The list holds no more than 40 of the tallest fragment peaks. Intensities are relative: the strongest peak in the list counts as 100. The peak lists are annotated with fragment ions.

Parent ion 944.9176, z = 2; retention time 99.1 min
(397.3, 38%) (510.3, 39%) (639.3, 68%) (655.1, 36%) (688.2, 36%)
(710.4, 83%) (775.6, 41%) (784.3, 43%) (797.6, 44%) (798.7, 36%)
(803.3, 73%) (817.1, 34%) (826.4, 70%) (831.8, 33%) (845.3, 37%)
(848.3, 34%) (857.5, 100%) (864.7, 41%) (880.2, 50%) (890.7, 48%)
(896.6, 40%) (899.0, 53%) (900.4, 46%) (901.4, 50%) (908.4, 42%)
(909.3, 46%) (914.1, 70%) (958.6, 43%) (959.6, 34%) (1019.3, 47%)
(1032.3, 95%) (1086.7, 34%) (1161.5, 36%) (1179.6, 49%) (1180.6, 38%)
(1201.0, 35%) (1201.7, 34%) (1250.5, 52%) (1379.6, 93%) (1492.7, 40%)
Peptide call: unidentified
Precursor neutral mass: 1887.821 Da

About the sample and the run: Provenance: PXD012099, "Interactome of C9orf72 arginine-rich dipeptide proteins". The biological material was derived from Drosophila melanogaster. Sample conditions: material: brain (adult neurons); genotype: elavGS-driven polyPR (90-100 repeats) with GSTAP tag; treatment: bait: polyPR; extract: tandem affinity purification (GSTAP). Protein cleavage by trypsin. Instrument: LTQ Orbitrap Velos; fragmentation: CID. The fragment scans are low resolution (about ±0.5 m/z).